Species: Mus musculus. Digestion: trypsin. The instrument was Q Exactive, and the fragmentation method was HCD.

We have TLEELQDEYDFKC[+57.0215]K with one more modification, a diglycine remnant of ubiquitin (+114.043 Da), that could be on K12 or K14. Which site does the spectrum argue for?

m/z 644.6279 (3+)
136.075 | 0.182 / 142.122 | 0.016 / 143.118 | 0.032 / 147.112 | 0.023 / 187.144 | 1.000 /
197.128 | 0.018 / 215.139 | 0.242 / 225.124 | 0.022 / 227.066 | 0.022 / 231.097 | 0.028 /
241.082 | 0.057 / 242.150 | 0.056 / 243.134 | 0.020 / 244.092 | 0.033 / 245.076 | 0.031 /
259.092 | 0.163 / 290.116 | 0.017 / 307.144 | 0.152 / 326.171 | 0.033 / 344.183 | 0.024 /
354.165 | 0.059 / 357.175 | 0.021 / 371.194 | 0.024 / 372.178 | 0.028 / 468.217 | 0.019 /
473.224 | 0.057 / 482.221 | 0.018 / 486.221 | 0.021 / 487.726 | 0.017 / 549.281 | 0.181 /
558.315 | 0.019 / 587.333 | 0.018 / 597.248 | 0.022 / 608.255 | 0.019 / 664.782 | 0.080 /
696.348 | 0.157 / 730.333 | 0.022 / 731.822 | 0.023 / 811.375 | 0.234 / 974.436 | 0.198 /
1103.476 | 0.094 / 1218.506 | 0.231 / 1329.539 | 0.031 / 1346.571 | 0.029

Placement on K12 fits y1 at 147.112 and y2 at 307.144; placement on K14 does not. The modification is located at K12, i.e. TLEELQDEYDFK[+114.0429]C[+57.0215]K.

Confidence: 0.99
Fragment ions:
* 147.11 = y1
* 307.14 = y2
* 549.28 = y3
* 696.35 = y4
* 811.38 = y5
* 974.44 = y6
* 487.73 = y6^2
* 1103.48 = y7
* 1218.51 = y8
* 1346.57 = y9
* 730.33 = y10^2
* 215.14 = b2
* 344.18 = b3
* 473.22 = b4
* 290.12 = y2-NH3
* 1329.54 = y9-NH3
* 664.78 = y9-H2O^2
* 197.13 = b2-H2O
* 326.17 = b3-H2O
* 187.14 = a2
* 225.12 = internal LE-H2O
* 227.07 = internal DE-H2O
* 231.10 = internal EE-CO
* 241.08 = internal EE-H2O
* 242.15 = internal LQ
* 243.13 = internal LE
* 244.09 = internal QD
* 245.08 = internal DE
* 259.09 = internal EE
* 354.17 = internal LEE-H2O
* 357.18 = internal LQD
* 371.19 = internal ELQ
* 372.18 = internal LEE
* 486.22 = internal ELQD
* 136.08 = imm Y